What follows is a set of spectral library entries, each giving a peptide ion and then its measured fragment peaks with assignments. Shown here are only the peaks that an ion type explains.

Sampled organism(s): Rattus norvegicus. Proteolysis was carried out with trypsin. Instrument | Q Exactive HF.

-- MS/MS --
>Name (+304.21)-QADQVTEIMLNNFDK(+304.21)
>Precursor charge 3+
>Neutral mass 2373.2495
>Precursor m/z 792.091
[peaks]
120.081	161 <immonium F>
213.087	64 <int. TE-H2O>
231.097	92 <int. TE>
305.214	159 <cleaved tag>
433.273	165 <b1>
451.320	394 <y1>
504.310	127 <b2>
566.346	382 <y2>
619.337	343 <b3>
713.416	250 <y3>
747.396	999 <b4>
818.469	81 <a5>
827.458	188 <y4>
846.464	644 <b5>
924.474	143 <y5-NH3>
929.501	716 <b6-H2O>
941.501	230 <y5>
947.511	333 <b6>
1037.561	78 <y6-NH3>
1054.586	98 <y6>
1058.543	426 <b7-H2O>
1076.555	713 <b7>
1189.639	223 <b8>
1320.680	82 <b9>
Probability: 99%

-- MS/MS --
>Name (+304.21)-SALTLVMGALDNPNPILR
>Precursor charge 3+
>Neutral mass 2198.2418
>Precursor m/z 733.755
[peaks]
175.119	315 <y1>
498.340	160 <y4>
548.373	189 <a3>
576.367	215 <b3>
659.405	655 <b4-H2O>
677.415	785 <b4>
709.435	609 <y6>
772.489	453 <b5-H2O>
790.499	999 <b5>
823.478	548 <y7>
889.567	632 <b6>
938.505	457 <y8>
1051.589	254 <y9>
1122.626	113 <y10>
1179.648	465 <y11>
1310.688	280 <y12>
Probability: 99%

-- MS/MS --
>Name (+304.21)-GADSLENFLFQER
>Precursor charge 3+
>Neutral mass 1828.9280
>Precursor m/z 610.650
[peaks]
120.081	560 <immonium F>
158.092	47 <y1-NH3>
175.119	204 <y1>
226.082	83 <int. EN-H2O>
234.123	76 <int. NF-CO>
244.093	53 <int. EN>
262.118	40 <int. NF>
276.134	50 <int. FQ>
287.135	40 <y2-NH3>
304.161	72 <y2>
305.214	42 <cleaved tag>
362.236	50 <b1>
415.193	52 <y3-NH3>
432.220	167 <y3>
433.273	115 <b2>
548.299	480 <b3>
562.262	58 <y4-NH3>
579.288	719 <y4>
607.337	84 <a4>
617.321	394 <b4-H2O>
635.331	999 <b4>
692.372	614 <y5>
720.421	125 <a5>
730.405	124 <b5-H2O>
748.416	440 <b5>
839.440	296 <y6>
877.458	308 <b6>
936.457	103 <y7-NH3>
953.483	405 <y7>
991.501	231 <b7>
1065.501	156 <y8-NH3>
1082.526	193 <y8>
1138.568	88 <b8>
Probability: 99%

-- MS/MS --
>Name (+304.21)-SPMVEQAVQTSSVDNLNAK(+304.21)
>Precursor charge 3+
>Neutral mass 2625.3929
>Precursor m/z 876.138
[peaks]
240.098	98 <int. EQ-H2O>
258.108	131 <int. EQ>
305.214	94 <cleaved tag>
357.177	54 <int. VEQ>
392.246	214 <b1>
451.320	419 <y1>
522.357	340 <y2>
620.339	488 <b3>
636.400	483 <y3>
691.413	66 <a4>
719.408	928 <b4>
749.484	141 <y4>
848.450	737 <b5>
863.527	152 <y5>
961.529	78 <y6-NH3>
976.509	449 <b6>
978.557	288 <y6>
1047.546	999 <b7>
1077.624	86 <y7>
1146.616	473 <b8>
1164.654	112 <y8>
1251.688	91 <y9>
1274.672	91 <b9>
1334.729	141 <y10-H2O>
1352.735	73 <y10>
1375.721	111 <b10>
1463.770	51 <y11-NH3>
Probability: 99%